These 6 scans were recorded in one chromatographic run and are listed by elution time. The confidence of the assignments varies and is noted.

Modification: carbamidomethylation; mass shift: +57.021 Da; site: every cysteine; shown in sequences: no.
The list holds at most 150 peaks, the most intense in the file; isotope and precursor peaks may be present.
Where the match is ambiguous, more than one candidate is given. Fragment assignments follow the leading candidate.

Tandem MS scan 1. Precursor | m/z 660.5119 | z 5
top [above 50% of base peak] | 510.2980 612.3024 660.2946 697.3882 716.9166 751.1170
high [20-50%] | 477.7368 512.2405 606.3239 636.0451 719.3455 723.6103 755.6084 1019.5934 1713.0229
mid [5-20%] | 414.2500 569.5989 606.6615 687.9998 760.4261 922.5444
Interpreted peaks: y_13^2 (716.9166) | y_9^2 (510.2980) | y_6 (697.3882) | y_9 (1019.5934) | y_16^3 (606.3239) | y_8 (922.5444) | y_14^2 (760.4261) | y_16^3 M+1 (606.6615)
Suggested sequence: S[Phospho]LENETLNKEEDCHSPTSKPPKPDQPLK (unlikely); or SLENET[Phospho]LNKEEDCHSPTSKPPKPDQPLK (unlikely); or SLENETLNKEEDCHS[Phospho]PTSKPPKPDQPLK (unlikely)
Neutral mass: 3297.523 Da

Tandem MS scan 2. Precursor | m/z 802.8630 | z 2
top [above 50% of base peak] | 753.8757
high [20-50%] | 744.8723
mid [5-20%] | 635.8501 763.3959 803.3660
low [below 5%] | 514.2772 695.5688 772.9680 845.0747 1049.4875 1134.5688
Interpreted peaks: parent-98^2 (753.8757) | y_10 (1134.5688) | y_4 (514.2772)
Suggested sequence: RFS[Phospho]GTAVYENPQR (possible); or RFSGT[Phospho]AVYENPQR (unlikely)
Neutral mass: 1603.711 Da

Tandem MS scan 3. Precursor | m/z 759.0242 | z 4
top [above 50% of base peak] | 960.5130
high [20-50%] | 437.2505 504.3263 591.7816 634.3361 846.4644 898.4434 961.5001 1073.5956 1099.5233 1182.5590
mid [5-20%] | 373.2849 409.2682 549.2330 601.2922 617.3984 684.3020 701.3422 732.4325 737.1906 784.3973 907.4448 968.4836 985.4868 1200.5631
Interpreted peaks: no ion series assigned
Suggested sequence: unassigned
Neutral mass: 3032.068 Da

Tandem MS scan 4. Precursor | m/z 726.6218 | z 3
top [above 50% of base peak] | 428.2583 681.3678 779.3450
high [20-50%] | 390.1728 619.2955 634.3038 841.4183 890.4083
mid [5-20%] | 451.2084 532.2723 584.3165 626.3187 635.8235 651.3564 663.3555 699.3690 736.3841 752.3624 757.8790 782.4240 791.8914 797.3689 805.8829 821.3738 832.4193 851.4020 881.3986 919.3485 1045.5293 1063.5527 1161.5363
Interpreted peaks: no ion series assigned
Suggested sequence: unidentified
Neutral mass: 2176.844 Da

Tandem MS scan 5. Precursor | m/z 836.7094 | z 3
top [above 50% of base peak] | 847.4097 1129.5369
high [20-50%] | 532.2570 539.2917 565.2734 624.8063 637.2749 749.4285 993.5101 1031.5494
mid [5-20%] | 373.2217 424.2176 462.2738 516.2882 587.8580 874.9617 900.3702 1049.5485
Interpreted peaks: y_10 (1129.5369) | y_7 (847.4097) | y_7-98 (749.4285) | y_10-98 (1031.5494) | y_5-98 (539.2917) | y_5 (637.2749) | y_10^2 (565.2734) | y_10-98^2 (516.2882) | internal PPPGI (462.2738) | y_3 (373.2217)
Suggested sequence: CQPGGGPPS[Phospho]PPPGIPGQPLPS[Phospho]PTR (possible)
Neutral mass: 2507.106 Da

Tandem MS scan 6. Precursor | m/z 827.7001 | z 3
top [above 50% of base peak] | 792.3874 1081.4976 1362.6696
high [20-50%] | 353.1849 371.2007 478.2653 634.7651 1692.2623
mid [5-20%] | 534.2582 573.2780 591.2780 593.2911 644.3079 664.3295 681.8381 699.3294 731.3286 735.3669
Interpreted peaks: y_14-98 (1362.6696) | y_11-98 (1081.4976) | y_8 (792.3874) | b_3-18 (353.1849) | y_4 (478.2653) | y_14-98^2 (681.8381) | b_4 (534.2582) | b_5 (591.2780) | y_6 (664.3295) | b_6-18 (644.3079) | y_7 (735.3669) | y_5 (593.2911)
Suggested sequence: [Acetyl]-SLQYGAEETPLAGS[Phospho]YGAADSFPK (probable)
Elemental formula: C107H158N25O41P | Neutral mass: 2480.078 Da

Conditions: The sample was sourced from Homo sapiens. Conditions of this sample: strain: MV4-11; material: acute myeloid leukaemia cell line cells; health: acute myeloid leukaemia; treatment: cytarabine; dose: 2 µM; time: 6 h; extract: phosphopeptide enrichment (TiO2). Protease used: trypsin. The peptides were measured on Q Exactive.